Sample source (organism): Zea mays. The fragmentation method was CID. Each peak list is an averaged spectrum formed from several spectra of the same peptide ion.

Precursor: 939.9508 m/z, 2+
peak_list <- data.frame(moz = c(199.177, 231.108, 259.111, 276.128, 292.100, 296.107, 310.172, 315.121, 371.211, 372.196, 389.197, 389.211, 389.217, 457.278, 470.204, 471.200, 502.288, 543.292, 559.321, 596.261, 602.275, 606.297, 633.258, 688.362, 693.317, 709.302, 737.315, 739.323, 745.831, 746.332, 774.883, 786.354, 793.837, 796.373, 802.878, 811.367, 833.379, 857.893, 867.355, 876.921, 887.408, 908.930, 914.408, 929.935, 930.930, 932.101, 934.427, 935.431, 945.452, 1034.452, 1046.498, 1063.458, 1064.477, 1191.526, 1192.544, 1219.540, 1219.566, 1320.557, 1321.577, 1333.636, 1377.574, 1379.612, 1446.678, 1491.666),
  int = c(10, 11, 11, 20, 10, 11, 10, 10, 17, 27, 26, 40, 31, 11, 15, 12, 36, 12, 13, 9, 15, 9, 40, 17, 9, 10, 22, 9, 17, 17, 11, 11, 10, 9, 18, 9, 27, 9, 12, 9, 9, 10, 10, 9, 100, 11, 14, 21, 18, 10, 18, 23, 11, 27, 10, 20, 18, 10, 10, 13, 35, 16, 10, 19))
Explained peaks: y2 +YK = 310.172; y3 +C[Carbamidomethyl] = 470.204; y4 +Y = 633.258; y5 +L = 746.332; y6 +S = 833.379; y7 +T = 934.427; y8 +E = 1063.458; y9 +Q = 1191.526; y9++ = 596.261; y10 +E = 1320.557; y11 +G = 1377.574; y12++ +L = 745.831; b2 +QF = 276.128; b3 +I = 389.217; b4 +L = 502.288; b5 +G = 559.321; b6 +E = 688.362; b8 +QE = 945.452; b9 +T = 1046.498; y12-NH3++ = 737.315; y13-NH3++ = 793.837; b2-NH3 = 259.111; b3-H2O = 371.211; b3-NH3 = 372.196; precursor-H2O++ = 930.930; int GEQ = 315.121; y8 isotope = 1064.477; y9 isotope = 1192.544; y10 isotope = 1321.577
Call: QFILGEQETSLYC[Carbamidomethyl]YK 99%
Calculated mass: 1877.8870 Da
Explained intensity: 58%